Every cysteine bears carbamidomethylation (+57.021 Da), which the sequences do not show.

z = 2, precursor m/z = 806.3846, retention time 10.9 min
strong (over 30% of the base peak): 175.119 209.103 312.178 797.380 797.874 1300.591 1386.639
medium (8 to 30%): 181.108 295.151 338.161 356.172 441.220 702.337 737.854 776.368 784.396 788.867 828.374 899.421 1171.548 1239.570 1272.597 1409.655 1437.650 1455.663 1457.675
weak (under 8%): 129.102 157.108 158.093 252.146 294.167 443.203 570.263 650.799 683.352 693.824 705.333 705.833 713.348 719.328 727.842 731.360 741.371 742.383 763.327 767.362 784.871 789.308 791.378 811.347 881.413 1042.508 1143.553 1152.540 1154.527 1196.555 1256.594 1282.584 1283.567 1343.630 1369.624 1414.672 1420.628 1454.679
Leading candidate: HAFSGGRDTIEEHR
Confidence: near certain, 99%
Mods: none | Elemental formula: C67H102N24O23 | Mass error: -0.2 ppm | Bonds covered: 11 of 13 | Organism: Homo sapiens | Measured neutral mass: 1610.755 Da
Annotated peaks: y1-H2O = 157.108, y1-NH3 = 158.093, y1 = 175.119, a2 = 181.108, b2 = 209.103, y2-H2O = 294.167, y2-NH3 = 295.151, y2 = 312.178, b3-H2O = 338.161, b3 = 356.172, y3 = 441.220, b4 = 443.203, y4 = 570.263, b12²⁺ = 650.799, y5 = 683.352, y12-NH3²⁺ = 693.824, y12²⁺ = 702.337, b7 = 713.348, b13²⁺ = 719.328, y13²⁺ = 737.854, y6-NH3 = 767.362, y6 = 784.396, prec-H2O²⁺ = 797.380, prec-NH3²⁺ = 797.874, b8-NH3 = 811.347, b8 = 828.374, y7-H2O = 881.413, y7 = 899.421, b10 = 1042.508, a11 = 1143.553, y10-NH3 = 1152.540, b11-NH3 = 1154.527, b11 = 1171.548, y11-NH3 = 1239.570, y11 = 1256.594, a12 = 1272.597, b12-H2O = 1282.584, b12-NH3 = 1283.567, b12 = 1300.591, y12-NH3 = 1386.639, a13 = 1409.655, b13-NH3 = 1420.628, b13 = 1437.650, y13-NH3 = 1457.675

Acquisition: Origin (species): Homo sapiens. Sample conditions: clinical group: histologically normal; time: adult; material: natural killer cells; extract: basic reversed-phase peptide fractionation; method: basic reversed-phase fractionation, LTQ Orbitrap Elite; fraction: 16. Peptides were generated by digestion with trypsin. Method used for fragmentation: HCD.